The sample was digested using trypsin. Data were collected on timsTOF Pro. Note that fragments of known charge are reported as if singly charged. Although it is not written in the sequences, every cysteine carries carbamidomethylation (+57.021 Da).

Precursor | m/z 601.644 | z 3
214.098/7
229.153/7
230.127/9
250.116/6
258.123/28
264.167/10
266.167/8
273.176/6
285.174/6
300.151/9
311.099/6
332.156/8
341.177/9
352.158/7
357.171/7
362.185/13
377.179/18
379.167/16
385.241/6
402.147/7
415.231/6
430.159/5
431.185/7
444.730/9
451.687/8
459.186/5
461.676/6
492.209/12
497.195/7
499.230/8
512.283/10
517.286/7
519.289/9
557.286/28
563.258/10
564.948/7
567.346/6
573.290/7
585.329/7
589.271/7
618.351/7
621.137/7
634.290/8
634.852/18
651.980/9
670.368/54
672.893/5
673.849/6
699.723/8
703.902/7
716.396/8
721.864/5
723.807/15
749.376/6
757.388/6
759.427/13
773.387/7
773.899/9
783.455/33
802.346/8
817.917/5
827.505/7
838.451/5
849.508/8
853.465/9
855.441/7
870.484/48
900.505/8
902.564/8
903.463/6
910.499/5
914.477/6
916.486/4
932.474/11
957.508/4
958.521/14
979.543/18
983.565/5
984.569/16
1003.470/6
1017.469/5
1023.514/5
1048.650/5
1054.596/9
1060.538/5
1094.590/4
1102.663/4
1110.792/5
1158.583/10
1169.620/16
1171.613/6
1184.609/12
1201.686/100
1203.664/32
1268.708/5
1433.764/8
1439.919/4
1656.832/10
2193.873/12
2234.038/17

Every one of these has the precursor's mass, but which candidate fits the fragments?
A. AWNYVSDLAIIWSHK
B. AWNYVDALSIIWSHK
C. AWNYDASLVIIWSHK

Candidate B: AWNYVDALSIIWSHK. Ion matches (b and y): 11 for A, 14 for B and 8 for C.

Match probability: 99%
Peaks accounted for: y5+ = 670.368, y7+ = 870.484, y6+ = 783.455, y4+ = 557.286, b2+ = 258.123, y11++ = 634.852, y10+ = 1169.620, internal NYVD = 492.209, b14+ = 1656.832, internal WNYV = 563.258, y9+ = 1054.596, a2+ = 230.127, y9-NH3++ = 519.289, y7-NH3+ = 853.465, b7-H2O+ = 802.346, b5+ = 634.290, y12++ = 716.396, y10++ = 585.329, b9-NH3+ = 1003.470, y8+ = 983.565, y11+ = 1268.708